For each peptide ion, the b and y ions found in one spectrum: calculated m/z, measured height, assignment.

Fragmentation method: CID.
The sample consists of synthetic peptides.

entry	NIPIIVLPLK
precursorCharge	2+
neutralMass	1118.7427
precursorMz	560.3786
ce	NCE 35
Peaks
228.134: 170 "b2"
357.250: 20 "y3"
446.815: 999 "y8(2+)"
470.334: 50 "y4"
551.355: 20 "b5"
569.402: 20 "y5"
650.424: 40 "b6"
682.486: 30 "y6"
763.508: 20 "b7"
892.623: 759 "y8"

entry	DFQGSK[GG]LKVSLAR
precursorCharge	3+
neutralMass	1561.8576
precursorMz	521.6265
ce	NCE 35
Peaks
175.119: 30 "y1"
246.156: 10 "y2"
263.103: 150 "b2"
337.221: 40 "y6(2+)"
359.240: 20 "y3"
391.161: 70 "b3"
393.763: 40 "y7(2+)"
446.272: 100 "y4"
448.183: 20 "b4"
509.769: 200 "b8(2+)"
514.832: 20 "y8(2+)"
545.341: 150 "y5"
558.348: 120 "y9(2+)"
559.304: 60 "b9(2+)"
586.859: 999 "y10(2+)"
650.888: 649 "y11(2+)"
659.362: 10 "b11(2+)"
673.436: 10 "y6"
724.423: 30 "y12(2+)"
890.437: 50 "b7"

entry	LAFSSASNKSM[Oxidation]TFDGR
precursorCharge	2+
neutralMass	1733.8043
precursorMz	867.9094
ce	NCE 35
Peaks
332.197: 64 "b3"
347.167: 97 "y3"
419.229: 64 "b4"
453.738: 32 "b9(2+)"
494.236: 129 "y4"
497.254: 32 "b10(2+)"
506.261: 32 "b5"
536.248: 32 "y9(2+)"
570.771: 97 "b11(2+)"
577.298: 129 "b6"
579.764: 64 "y10(2+)"
595.283: 322 "y5"
615.283: 97 "y11(2+)"
621.295: 97 "b12(2+)"
658.799: 161 "y12(2+)"
664.330: 97 "b7"
694.829: 97 "b13(2+)"
702.315: 516 "y13(2+)"
742.319: 290 "y6"
752.343: 97 "b14(2+)"
775.849: 999 "y14(2+)"
778.373: 161 "b8"
780.854: 129 "b15(2+)"
811.367: 451 "y15(2+)"
829.351: 935 "y7"
906.468: 129 "b9"
957.446: 322 "y8"
993.500: 161 "b10"
1071.489: 322 "y9"
1140.535: 193 "b11"
1158.521: 644 "y10"
1229.558: 226 "y11"
1241.583: 64 "b12"
1316.590: 129 "y12"
1388.651: 129 "b13"
1403.622: 129 "y13"
1503.678: 967 "b14"
1560.700: 97 "b15"

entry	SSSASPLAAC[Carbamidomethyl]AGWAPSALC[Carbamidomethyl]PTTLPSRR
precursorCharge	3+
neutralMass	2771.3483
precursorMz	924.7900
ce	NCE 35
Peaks
420.173: 20 "b5"
464.272: 40 "y8(2+)"
515.305: 20 "y4"
544.287: 40 "y9(2+)"
630.309: 20 "b7"
679.864: 10 "y12(2+)"
701.346: 30 "b8"
728.390: 140 "y13(2+)"
729.437: 80 "y6"
763.909: 100 "y14(2+)"
772.384: 40 "b9"
830.484: 10 "y7"
856.949: 50 "y15(2+)"
885.459: 70 "y16(2+)"
932.414: 10 "b10"
1000.993: 210 "y18(2+)"
1003.451: 90 "b11"
1036.512: 330 "y19(2+)"
1060.473: 30 "b12"
1072.030: 220 "y20(2+)"
1087.568: 10 "y9"
1128.572: 80 "y21(2+)"
1177.099: 999 "y22(2+)"
1220.615: 280 "y23(2+)"
1246.552: 30 "b13"
1256.133: 30 "y24(2+)"
1299.649: 60 "y25(2+)"
1317.589: 20 "b14"

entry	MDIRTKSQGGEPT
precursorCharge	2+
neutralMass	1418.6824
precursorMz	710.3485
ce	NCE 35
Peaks
217.118: 50 "y2"
516.260: 20 "b4"
587.315: 999 "y11(2+)"
602.293: 150 "b11(2+)"
650.819: 70 "b12(2+)"
675.294: 20 "y7"
745.403: 40 "b6"
904.437: 20 "y9"
960.493: 30 "b8"
1074.536: 10 "b10"
1203.579: 170 "b11"

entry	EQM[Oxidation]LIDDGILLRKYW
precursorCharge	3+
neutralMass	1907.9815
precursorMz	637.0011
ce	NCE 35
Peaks
368.160: 20 "y2"
439.766: 40 "y6(2+)"
496.255: 10 "y3"
524.819: 150 "y8(2+)"
582.332: 120 "y9(2+)"
639.846: 40 "y10(2+)"
652.357: 20 "y4"
696.388: 999 "y11(2+)"
752.930: 310 "y12(2+)"
765.441: 40 "y5"
826.447: 190 "y13(2+)"
878.525: 50 "y6"

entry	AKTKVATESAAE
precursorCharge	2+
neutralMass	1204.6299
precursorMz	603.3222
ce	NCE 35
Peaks
200.139: 120 "b2"
219.098: 120 "y2"
290.135: 30 "y3"
301.187: 70 "b3"
377.167: 130 "y4"
415.243: 30 "b8(2+)"
429.282: 80 "b4"
458.759: 30 "b9(2+)"
494.277: 240 "b10(2+)"
503.756: 20 "y10(2+)"
506.209: 120 "y5"
528.350: 190 "b5"
529.796: 999 "b11(2+)"
567.804: 40 "y11(2+)"
678.294: 130 "y7"
700.435: 150 "b7"
777.362: 90 "y8"
829.478: 310 "b8"
905.457: 60 "y9"
916.510: 130 "b9"
987.547: 310 "b10"
1006.505: 410 "y10"
1058.584: 140 "b11"

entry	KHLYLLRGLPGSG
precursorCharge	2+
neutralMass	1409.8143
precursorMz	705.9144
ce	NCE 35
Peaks
266.161: 30 "b2"
317.146: 230 "y4"
379.245: 30 "b3"
487.251: 20 "y6"
542.309: 30 "b4"
547.845: 50 "b9(2+)"
596.372: 50 "b10(2+)"
624.882: 30 "b11(2+)"
641.867: 999 "y12(2+)"
643.352: 90 "y7"
655.393: 40 "b5"
668.398: 80 "b12(2+)"
756.436: 80 "y8"
768.477: 50 "b6"
869.520: 80 "y9"
924.578: 50 "b7"
1032.584: 270 "y10"
1094.683: 400 "b9"
1145.668: 220 "y11"
1282.727: 50 "y12"

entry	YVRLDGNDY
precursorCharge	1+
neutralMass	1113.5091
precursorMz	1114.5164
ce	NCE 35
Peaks
419.240: 50 "b3"
532.324: 20 "b4"
647.351: 599 "b5"
704.373: 10 "b6"
818.416: 40 "b7"
852.385: 10 "y7"
933.442: 999 "b8"
951.453: 280 "y8"

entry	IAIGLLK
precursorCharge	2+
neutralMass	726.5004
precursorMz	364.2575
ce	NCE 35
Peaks
147.113: 20 "y1"
185.128: 410 "b2"
272.197: 30 "y5(2+)"
298.213: 40 "b3"
355.234: 50 "b4"
373.281: 10 "y3"
430.302: 140 "y4"
468.318: 20 "b5"
543.386: 999 "y5"
581.402: 20 "b6"
614.424: 280 "y6"